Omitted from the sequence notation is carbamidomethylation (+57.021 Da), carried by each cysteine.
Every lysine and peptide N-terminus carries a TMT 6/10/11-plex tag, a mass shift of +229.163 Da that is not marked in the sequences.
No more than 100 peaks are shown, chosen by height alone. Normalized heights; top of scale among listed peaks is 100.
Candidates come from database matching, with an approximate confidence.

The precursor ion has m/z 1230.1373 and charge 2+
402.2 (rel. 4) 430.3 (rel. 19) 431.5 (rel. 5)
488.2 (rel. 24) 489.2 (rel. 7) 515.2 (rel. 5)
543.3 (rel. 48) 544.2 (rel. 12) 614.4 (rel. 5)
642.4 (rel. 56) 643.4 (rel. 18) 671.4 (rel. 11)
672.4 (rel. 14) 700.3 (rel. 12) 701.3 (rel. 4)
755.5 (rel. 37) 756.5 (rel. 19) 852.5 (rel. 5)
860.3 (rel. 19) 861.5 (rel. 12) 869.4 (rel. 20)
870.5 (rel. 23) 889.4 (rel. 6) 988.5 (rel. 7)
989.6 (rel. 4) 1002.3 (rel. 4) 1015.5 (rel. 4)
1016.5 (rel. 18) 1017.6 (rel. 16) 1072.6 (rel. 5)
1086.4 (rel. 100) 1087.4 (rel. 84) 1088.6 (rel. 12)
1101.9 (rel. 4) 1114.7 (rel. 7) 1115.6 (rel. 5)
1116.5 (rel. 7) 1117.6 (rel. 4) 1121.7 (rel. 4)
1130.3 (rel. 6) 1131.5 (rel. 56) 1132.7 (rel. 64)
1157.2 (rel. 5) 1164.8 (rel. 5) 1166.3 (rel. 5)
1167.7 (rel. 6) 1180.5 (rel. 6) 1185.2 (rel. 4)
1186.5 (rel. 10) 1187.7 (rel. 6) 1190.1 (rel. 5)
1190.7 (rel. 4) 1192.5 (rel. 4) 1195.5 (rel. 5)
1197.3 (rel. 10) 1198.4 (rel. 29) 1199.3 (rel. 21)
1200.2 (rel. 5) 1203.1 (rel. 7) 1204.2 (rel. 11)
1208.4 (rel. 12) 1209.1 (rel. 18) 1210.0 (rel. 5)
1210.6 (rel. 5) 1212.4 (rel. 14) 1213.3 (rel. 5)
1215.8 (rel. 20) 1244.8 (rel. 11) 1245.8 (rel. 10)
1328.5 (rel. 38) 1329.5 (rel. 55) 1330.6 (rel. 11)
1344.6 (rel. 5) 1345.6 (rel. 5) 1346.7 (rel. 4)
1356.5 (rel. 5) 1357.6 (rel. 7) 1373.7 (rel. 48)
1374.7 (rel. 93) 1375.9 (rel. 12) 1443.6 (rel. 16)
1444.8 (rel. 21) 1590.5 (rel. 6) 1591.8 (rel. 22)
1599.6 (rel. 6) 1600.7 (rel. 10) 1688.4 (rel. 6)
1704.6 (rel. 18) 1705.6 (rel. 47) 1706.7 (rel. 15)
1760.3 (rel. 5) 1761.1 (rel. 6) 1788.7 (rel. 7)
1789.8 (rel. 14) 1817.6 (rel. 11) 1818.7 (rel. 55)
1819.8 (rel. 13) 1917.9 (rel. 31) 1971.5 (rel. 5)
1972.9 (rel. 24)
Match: SLLVINFDLEPECPDAELR
Reliability: 99%
Theoretical neutral mass: 2458.2617 Da; Mass error: -0.7 ppm; Backbone bonds with an ion: 12 of 18; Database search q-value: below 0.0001; Protein: A-kinase anchor protein SPHKAP (Sphkap, Q6NSW3); Residues: 1594-1612; Organism: Mus musculus
Ions assigned:
* 402.2 = a2
* 430.3 = b2
* 431.5 = b2 isotope
* 488.2 = y4
* 489.2 = y4 isotope
* 515.2 = a3
* 543.3 = b3
* 544.2 = b3 isotope
* 614.4 = a4
* 642.4 = b4
* 643.4 = b4 isotope
* 700.3 = y6
* 701.3 = y6 isotope
* 755.5 = b5
* 756.5 = b5 isotope
* 852.5 = b6-NH3
* 860.3 = y7
* 861.5 = y7 isotope
* 869.4 = b6
* 988.5 = a7
* 1015.5 = y17++
* 1016.5 = b7
* 1086.4 = y9
* 1087.4 = y9 isotope
* 1131.5 = b8
* 1197.3 = y10-H2O
* 1198.4 = y10-NH3
* 1199.3 = y10-NH3 isotope
* 1244.8 = b9
* 1245.8 = b9 isotope
* 1328.5 = y11
* 1373.7 = b10
* 1443.6 = y12
* 1590.5 = y13
* 1599.6 = b12
* 1704.6 = y14

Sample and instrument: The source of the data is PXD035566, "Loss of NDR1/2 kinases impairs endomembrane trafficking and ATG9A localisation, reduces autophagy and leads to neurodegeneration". Source species: Mus musculus. Experimental condition: strain: C57BL/6J background; material: hippocampus; time: postnatal day 20; extract: total proteome (phospho-enrichment flow-through), high-pH reversed-phase fraction; tmt mix: 5 control and 5 Ndr1/2 double knockout hippocampi; fraction: high-pH fraction 4. Enzyme: trypsin. MS/MS on Orbitrap Eclipse, fragmentation by CID. The fragment scans are low resolution (about ±0.5 m/z).